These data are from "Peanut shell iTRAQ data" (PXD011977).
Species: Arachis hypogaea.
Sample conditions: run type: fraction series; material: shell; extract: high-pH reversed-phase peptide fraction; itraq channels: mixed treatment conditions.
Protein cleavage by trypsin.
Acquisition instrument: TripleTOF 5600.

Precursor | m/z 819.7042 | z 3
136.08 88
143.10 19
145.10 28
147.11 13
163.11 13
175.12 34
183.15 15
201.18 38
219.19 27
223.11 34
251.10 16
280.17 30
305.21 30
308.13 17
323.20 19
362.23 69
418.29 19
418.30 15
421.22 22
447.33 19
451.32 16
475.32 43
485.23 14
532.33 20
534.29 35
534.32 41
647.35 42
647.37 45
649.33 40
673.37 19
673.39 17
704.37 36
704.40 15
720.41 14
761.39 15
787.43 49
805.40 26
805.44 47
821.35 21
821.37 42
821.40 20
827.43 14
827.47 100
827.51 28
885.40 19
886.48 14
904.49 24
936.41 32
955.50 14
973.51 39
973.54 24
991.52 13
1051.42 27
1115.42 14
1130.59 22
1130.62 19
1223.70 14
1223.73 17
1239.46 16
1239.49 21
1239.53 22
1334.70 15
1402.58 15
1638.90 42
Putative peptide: [+304.2054]-GIGDGTVSYGMDDGDDIYM[+15.9949]R
P(correct): 80%
Alternatives: [+304.2054]-GIGDGTVSYGM[+15.9949]DDGDDIYMR (prob. 15%)
The doubt is over which residue is modified.
Species: Arachis hypogaea
Precursor neutral mass: 2456.091 Da
Peak assignments (top candidate): y1 (175.12), y9 (1115.42), b1 (362.23), b2 (475.32), b3 (532.33), b4 (647.37), b5 (704.40), b6 (805.44), b7 (904.49), b8 (991.52), y5-CH4SO (649.33), y7-CH4SO (821.37), y8-CH4SO (936.41), y9-CH4SO (1051.42), y11-CH4SO (1239.49), b6-H2O (787.43), b7-H2O (886.48), b8-H2O (973.51), a2 (447.33), int. SYG (308.13), imm(Y) (136.08), cleaved tag (305.21)